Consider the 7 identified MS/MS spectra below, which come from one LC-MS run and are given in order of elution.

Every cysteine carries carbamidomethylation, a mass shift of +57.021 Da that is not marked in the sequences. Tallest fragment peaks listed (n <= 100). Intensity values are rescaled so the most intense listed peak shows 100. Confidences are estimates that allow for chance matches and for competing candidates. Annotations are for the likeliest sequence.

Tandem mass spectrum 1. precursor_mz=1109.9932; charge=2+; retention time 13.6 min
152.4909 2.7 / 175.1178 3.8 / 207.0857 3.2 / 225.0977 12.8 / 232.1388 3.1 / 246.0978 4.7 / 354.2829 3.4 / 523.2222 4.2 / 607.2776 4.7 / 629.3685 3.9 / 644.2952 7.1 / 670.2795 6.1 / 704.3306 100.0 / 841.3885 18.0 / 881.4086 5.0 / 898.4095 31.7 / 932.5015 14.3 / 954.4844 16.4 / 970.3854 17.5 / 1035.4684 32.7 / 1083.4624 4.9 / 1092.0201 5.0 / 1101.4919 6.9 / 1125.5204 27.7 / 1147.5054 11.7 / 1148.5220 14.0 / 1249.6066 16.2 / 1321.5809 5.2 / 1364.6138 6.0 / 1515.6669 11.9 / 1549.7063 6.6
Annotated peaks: y1 at 175.1178; b2-18 at 207.0857; b2 at 225.0977; y2 at 232.1388; b5-18 at 523.2222; y7 at 607.2776; b6 at 670.2795; y8 at 704.3306; y9 at 841.3885; y10 at 898.4095; b9 at 970.3854; y11 at 1035.4684; p-17^2 at 1101.4919; y13 at 1249.6066; b12 at 1321.5809; y14 at 1364.6138; b14 at 1515.6669; y16 at 1549.7063
Proposed peptides:
#1 HSTSQEGQDTIHGHPGSSSGGR (prob. 0.99)
Bonds covered: 11 of 21

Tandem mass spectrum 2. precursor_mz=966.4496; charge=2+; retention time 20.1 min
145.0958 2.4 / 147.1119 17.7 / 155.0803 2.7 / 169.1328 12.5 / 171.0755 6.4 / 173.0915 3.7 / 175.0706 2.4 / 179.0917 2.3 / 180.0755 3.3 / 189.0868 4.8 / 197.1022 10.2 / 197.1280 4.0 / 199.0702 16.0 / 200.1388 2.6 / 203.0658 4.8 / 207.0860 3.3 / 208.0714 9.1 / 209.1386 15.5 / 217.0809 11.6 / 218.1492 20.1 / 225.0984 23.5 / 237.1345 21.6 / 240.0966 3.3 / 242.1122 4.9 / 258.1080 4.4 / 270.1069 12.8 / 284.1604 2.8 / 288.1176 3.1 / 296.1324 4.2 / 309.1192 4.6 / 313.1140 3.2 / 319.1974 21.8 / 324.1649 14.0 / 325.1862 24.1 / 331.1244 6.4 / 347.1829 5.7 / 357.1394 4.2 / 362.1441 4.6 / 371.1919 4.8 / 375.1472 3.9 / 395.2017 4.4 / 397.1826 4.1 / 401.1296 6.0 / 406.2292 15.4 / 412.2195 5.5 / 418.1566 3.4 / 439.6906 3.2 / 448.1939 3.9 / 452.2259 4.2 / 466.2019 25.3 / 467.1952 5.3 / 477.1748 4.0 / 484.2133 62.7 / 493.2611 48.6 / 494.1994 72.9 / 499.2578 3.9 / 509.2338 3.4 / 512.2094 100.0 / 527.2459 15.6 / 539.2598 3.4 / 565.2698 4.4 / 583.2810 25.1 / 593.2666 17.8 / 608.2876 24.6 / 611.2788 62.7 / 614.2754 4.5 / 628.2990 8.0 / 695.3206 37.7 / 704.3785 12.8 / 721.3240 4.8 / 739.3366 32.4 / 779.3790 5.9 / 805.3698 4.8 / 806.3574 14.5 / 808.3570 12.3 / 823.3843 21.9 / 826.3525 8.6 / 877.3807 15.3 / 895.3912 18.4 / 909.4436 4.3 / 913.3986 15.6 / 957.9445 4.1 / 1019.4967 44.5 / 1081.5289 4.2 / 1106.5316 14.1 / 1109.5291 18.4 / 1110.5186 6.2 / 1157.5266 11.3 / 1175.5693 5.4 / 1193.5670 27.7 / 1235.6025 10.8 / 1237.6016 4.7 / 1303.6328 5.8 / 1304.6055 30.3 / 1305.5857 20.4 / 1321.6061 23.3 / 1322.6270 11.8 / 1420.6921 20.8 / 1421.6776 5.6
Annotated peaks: int TA-28 at 145.0958; y1 at 147.1119; int TA-18 at 155.0803; int PV-28 at 169.1328; int TA at 173.0915; int SS at 175.0706; a2 at 189.0868; int SH-28 at 197.1022; int PV at 197.1280; b2-18 at 199.0702; y2-18 at 200.1388; int SD at 203.0658; int SH-18 at 207.0860; int HV-28 at 209.1386; b2 at 217.0809; y2 at 218.1492; int SH at 225.0984; int HV at 237.1345; b3-18 at 270.1069; int SPV at 284.1604; b3 at 288.1176; int ASH at 296.1324; int QSD-18 at 313.1140; y3 at 319.1974; int SHV at 324.1649; int PVQ at 325.1862; int QSD at 331.1244; b4-18 at 357.1394; int SSPV at 371.1919; b4 at 375.1472; int ASHV at 395.2017; int TASH at 397.1826; y4 at 406.2292; int SPVQ at 412.2195; int QSDS at 418.1566; b9-18^2 at 448.1939; int SHVQ at 452.2259; a5 at 484.2133; y5 at 493.2611; b5-18 at 494.1994; b5 at 512.2094; int PVQSD at 527.2459; a6 at 583.2810; b6-18 at 593.2666; y6 at 608.2876; b6 at 611.2788; int PVQSDS at 614.2754; y7 at 695.3206; b7-18 at 721.3240; b7 at 739.3366; y15^2 at 779.3790; y8-18 at 805.3698; y8-17 at 806.3574; b8-18 at 808.3570; y8 at 823.3843; b9-18 at 895.3912; b9 at 913.3986; p-17^2 at 957.9445; y10 at 1019.4967; a11 at 1081.5289; y11 at 1106.5316; b11 at 1109.5291; y12 at 1193.5670; y13-17 at 1304.6055; y13 at 1321.6061; y14 at 1420.6921
Proposed peptides:
#1 DTASHVQSSPVQSDSSTAK (prob. 0.99)
Bonds covered: 16 of 18

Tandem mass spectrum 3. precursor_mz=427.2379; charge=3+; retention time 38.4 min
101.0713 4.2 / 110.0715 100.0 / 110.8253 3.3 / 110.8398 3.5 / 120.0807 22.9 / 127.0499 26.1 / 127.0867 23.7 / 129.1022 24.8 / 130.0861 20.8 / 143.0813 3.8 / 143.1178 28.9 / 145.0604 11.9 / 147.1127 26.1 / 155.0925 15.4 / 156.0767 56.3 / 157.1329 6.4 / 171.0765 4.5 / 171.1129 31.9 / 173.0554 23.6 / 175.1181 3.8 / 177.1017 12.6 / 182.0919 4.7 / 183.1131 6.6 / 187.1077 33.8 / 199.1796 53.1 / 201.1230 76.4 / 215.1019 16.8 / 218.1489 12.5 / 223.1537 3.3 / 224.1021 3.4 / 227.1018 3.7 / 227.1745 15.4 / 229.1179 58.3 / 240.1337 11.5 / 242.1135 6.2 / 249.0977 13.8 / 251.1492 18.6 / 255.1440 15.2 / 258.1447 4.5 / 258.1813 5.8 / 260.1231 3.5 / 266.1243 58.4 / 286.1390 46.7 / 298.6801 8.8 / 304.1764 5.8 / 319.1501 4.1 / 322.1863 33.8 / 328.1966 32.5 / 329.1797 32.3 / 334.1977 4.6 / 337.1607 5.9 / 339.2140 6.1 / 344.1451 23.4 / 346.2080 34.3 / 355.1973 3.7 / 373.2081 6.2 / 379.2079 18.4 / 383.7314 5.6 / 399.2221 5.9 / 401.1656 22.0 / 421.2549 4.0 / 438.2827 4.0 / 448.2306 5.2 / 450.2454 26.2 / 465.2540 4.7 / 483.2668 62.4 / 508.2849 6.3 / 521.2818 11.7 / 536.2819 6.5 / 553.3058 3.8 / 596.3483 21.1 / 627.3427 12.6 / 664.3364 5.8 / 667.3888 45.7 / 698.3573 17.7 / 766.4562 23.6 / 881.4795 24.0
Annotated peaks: Q immonium at 101.0713; H immonium at 110.0715; y1-18 at 129.1022; y1-17 at 130.0861; a2 at 143.1178; int GD-28 at 145.0604; y1 at 147.1127; b2 at 171.1129; int GD at 173.0554; int DV-28 at 187.1077; y2-17 at 201.1230; int DV at 215.1019; y2 at 218.1489; int LH-28 at 223.1537; int DL at 229.1179; int LH at 251.1492; a3 at 258.1447; int HQ at 266.1243; b3 at 286.1390; y5^2 at 298.6801; int ALH at 322.1863; y3-18 at 328.1966; y3-17 at 329.1797; y6^2 at 334.1977; int HQA at 337.1607; int DLD at 344.1451; y3 at 346.2080; int LHQ at 379.2079; y7^2 at 383.7314; b4 at 399.2221; int GDLD at 401.1656; int VALH at 421.2549; int ALHQ at 450.2454; y4-18 at 465.2540; y4 at 483.2668; y5 at 596.3483; y6 at 667.3888; y7 at 766.4562; y8 at 881.4795
Proposed peptides:
#1 LGDLDVALHQAK (prob. 0.99)
Bonds covered: 10 of 11

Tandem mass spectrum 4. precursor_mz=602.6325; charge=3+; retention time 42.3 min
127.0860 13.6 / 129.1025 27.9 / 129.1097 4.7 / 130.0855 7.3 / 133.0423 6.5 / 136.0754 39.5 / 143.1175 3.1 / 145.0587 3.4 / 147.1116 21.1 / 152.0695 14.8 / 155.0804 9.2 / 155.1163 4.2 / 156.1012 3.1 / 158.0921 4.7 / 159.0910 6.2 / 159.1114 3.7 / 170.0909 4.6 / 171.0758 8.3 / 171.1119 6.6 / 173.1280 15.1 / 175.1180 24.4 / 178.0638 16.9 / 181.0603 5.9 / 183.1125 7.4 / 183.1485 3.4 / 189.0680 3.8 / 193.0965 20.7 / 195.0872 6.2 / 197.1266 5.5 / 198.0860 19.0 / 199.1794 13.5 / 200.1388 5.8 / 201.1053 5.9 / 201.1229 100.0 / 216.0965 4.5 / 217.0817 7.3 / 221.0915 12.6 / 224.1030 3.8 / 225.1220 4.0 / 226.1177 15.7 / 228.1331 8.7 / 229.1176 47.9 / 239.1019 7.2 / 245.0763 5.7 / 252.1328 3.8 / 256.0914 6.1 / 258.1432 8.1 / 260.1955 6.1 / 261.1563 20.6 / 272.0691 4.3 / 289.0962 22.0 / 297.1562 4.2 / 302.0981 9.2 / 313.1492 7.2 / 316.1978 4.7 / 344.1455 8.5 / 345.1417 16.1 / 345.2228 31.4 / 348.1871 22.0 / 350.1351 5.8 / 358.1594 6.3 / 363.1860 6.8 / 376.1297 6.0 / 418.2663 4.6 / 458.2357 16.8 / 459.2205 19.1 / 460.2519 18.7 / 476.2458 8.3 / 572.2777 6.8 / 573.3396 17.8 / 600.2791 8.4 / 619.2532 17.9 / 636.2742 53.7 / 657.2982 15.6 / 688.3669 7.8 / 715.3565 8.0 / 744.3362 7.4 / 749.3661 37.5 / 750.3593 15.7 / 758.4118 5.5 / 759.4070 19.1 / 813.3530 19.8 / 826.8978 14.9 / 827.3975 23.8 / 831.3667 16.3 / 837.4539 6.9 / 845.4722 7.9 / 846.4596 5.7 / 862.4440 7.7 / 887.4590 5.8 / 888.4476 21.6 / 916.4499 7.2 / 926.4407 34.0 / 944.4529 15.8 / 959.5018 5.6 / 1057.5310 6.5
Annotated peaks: y1-18 at 129.1025; y1-17 at 130.0855; C(cam) immonium at 133.0423; Y immonium at 136.0754; y1 at 147.1116; a2 at 193.0965; b2 at 221.0915; y2 at 261.1563; y3 at 348.1871; b3 at 350.1351; int CQS at 376.1297; y4-18 at 458.2357; y4-17 at 459.2205; y4 at 476.2458; b5 at 600.2791; y5-17 at 619.2532; y5 at 636.2742; b6 at 657.2982; b7 at 744.3362; y6 at 749.3661; b8-18 at 813.3530; b8 at 831.3667; y7 at 862.4440; a9 at 916.4499; b9-18 at 926.4407; b9 at 944.4529; b10 at 1057.5310
Proposed peptides:
#1 GYELHGSSLLICQSNK (prob. 0.99)
Bonds covered: 13 of 15

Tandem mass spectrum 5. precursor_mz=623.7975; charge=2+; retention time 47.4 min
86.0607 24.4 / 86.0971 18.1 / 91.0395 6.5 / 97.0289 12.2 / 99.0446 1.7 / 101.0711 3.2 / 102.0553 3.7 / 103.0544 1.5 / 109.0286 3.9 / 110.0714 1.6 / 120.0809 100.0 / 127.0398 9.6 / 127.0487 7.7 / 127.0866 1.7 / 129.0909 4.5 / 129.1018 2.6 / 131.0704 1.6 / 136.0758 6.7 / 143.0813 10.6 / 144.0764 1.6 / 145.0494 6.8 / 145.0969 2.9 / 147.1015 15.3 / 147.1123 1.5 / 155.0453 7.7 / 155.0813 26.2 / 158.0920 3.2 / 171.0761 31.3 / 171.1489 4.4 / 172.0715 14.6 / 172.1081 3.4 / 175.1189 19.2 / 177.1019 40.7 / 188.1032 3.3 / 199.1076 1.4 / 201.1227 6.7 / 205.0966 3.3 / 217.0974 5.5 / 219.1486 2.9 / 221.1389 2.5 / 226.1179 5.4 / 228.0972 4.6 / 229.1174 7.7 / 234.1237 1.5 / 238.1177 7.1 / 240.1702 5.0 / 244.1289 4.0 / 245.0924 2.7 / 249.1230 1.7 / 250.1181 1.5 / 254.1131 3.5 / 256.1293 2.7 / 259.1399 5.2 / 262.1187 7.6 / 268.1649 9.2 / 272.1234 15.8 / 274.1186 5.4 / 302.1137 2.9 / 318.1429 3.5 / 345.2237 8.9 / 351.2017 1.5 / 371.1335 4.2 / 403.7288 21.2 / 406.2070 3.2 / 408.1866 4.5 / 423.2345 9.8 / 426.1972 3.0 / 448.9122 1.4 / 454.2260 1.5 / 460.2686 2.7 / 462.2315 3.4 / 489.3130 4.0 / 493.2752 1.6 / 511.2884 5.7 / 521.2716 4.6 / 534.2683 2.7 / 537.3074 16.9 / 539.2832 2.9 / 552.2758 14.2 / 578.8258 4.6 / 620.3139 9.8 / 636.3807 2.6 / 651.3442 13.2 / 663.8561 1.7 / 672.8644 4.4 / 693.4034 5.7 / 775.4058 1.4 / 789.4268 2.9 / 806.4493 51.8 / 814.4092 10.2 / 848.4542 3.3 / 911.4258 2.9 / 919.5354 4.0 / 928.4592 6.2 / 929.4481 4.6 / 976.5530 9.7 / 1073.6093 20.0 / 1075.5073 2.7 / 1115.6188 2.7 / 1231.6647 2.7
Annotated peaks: E immonium at 102.0553; F immonium at 120.0809; Y immonium at 136.0758; a2 at 144.0764; b2-17 at 155.0453; y1-17 at 158.0920; b2 at 172.0715; y1 at 175.1189; y2-17 at 259.1399; b3-17 at 302.1137; y3-17 at 406.2070; y3 at 423.2345; y4-18 at 534.2683; y4 at 552.2758; y5 at 651.3442; y6 at 814.4092; y7-17 at 911.4258; y7 at 928.4592
Proposed peptides:
#1 GNFNYVEFTR (prob. 0.99)
Bonds covered: 7 of 9

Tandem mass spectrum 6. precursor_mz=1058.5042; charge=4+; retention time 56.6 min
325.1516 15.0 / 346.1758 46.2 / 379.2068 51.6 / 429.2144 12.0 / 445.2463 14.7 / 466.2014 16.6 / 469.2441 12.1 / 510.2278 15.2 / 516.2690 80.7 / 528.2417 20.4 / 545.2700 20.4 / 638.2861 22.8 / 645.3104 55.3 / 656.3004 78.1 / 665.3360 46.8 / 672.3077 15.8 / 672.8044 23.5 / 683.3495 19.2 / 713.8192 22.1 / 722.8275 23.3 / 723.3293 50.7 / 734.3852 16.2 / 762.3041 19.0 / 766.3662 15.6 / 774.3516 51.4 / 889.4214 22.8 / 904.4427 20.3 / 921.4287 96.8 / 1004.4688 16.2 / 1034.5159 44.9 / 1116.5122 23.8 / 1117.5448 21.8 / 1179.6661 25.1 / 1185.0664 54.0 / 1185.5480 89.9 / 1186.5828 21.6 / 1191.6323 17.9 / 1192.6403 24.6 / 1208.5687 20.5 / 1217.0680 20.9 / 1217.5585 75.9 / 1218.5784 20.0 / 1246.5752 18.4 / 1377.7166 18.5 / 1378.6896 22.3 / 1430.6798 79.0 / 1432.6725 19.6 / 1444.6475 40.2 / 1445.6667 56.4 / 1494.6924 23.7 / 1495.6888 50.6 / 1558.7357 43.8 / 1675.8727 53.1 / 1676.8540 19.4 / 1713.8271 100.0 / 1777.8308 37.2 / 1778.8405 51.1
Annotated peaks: b3 at 346.1758; y3 at 379.2068; b4 at 445.2463; int PSVGQ at 469.2441; y4 at 516.2690; int PGTSGQ at 528.2417; y5 at 645.3104; b6-18 at 665.3360; b6 at 683.3495; b14-18^2 at 713.8192; b14^2 at 722.8275; y6 at 774.3516; y15^2 at 889.4214; y7 at 921.4287; y8 at 1034.5159; y9-64 at 1117.5448; y22-64^2 at 1185.0664; y22^2 at 1217.0680; b24-18^2 at 1218.5784; y12-64 at 1430.6798; b14 at 1444.6475; y12 at 1494.6924; y29^2 at 1558.7357; y15-64 at 1713.8271; y15 at 1777.8308; y15+i at 1778.8405
Proposed peptides:
#1 TPFVTHPGYDTGNGIQLPGTSGQQPSVGQQM[Oxidation]IFEEHGFR (prob. 0.90)
Bonds covered: 14 of 38

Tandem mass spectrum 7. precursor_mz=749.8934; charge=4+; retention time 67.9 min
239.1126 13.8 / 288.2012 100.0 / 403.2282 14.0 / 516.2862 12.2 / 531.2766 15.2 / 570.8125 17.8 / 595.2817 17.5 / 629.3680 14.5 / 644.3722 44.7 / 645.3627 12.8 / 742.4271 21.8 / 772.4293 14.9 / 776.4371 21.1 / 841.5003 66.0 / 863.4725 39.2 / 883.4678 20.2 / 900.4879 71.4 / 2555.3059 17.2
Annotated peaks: y2 at 288.2012; y3 at 403.2282; b10^2 at 570.8125; y5 at 644.3722; b6 at 742.4271; y6 at 772.4293; b7 at 841.5003; y7-17 at 883.4678; y7 at 900.4879
Proposed peptides:
#1 LLLQHHVPSDLEGTEQWLQQLQDLR (prob. 0.90)
Bonds covered: 8 of 24

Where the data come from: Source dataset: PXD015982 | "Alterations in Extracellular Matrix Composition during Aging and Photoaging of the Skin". Origin (species): Homo sapiens. Experimental condition: material: skin, inner arm (sun-protected). Digest: trypsin. Mass spectrometer: LTQ Orbitrap Velos.